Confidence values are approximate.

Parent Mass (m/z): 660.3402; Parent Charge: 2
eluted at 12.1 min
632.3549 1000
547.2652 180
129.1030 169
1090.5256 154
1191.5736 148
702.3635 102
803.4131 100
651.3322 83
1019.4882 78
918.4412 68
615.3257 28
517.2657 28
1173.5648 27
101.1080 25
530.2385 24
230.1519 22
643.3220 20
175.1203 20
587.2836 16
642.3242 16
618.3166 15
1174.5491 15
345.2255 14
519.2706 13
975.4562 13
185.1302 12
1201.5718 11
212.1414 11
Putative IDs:
* KTATDTPMEVAR | 99%
PTMs: none | Chemical formula: C54H94N16O20S | Calculated mass: 1318.6551 Da | Intensity explained: 39% | Bond coverage: 8 of 11 | Observed mass: 1318.666 Da | Specificity: one end was not made by the enzyme | Stretches of unproven order: P7-E9, V10-A11
Peak identities:
m/z 101.1080: a1
m/z 175.1203: y1
m/z 212.1414: b2-H2O
m/z 230.1519: b2
m/z 345.2255: y3
m/z 517.2657: b5
m/z 587.2836: y11-H2O++
m/z 618.3166: b6
m/z 651.3322: precursor-H2O++
m/z 702.3635: y6
m/z 803.4131: y7
m/z 918.4412: y8
m/z 975.4562: b9
m/z 1019.4882: y9
m/z 1090.5256: y10
m/z 1173.5648: y11-H2O
m/z 1174.5491: y11-NH3
m/z 1191.5736: y11

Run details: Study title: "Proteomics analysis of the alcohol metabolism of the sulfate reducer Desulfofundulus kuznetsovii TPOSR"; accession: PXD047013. Sampled organism(s): Desulfofundulus sp. TPOSR. Recorded for this sample: strain: TPOSR (DSM 110707); genome: GCF_011393055.1; material: cells; treatment: methanol (20 mM) as electron donor; time: mid-exponential phase. Enzyme: trypsin. Recorded with HCD fragmentation (instrument: Orbitrap Exploris 480).